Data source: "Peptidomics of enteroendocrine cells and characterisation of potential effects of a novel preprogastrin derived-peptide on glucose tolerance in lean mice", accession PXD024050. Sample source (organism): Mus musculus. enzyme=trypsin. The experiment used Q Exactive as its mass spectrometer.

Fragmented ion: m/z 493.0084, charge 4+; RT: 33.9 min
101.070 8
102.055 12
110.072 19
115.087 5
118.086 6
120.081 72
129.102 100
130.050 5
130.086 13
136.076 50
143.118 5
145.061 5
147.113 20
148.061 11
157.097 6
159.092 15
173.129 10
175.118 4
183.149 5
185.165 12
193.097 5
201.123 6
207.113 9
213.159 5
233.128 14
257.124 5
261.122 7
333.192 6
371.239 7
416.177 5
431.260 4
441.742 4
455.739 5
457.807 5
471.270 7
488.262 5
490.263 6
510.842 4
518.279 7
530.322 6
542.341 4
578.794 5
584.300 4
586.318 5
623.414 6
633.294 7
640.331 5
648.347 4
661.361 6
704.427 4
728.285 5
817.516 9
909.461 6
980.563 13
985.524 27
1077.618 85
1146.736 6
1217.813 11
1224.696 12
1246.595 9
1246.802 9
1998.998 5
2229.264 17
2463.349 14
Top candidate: VGSGDTNNFPYLEKTAKK (90%)
Monoisotopic mass: 1967.9953 Da; Explained intensity: 57%; Bonds covered: 8 of 17; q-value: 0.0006; From protein: N-acetylneuraminate-9-phosphate synthase (Nans, Q99J77); Protein positions: 132-149; Precursor neutral mass: 1968.004 Da; Residues the ladder does not order: V1-G2, S3-D5, T6-N8, E13-K17
Peak labels:
102.055	E immonium
120.081	F immonium
129.102	a2
130.086	y1-NH3
136.076	Y immonium
145.061	internal GS
147.113	y1
157.097	b2
233.128	internal PY-CO
261.122	internal PY
416.177	b5
530.322	y9-H2O^2
661.361	y11-NH3^2
704.427	y6
728.285	b8-NH3
817.516	y7
980.563	y8
1077.618	y9
1224.696	y10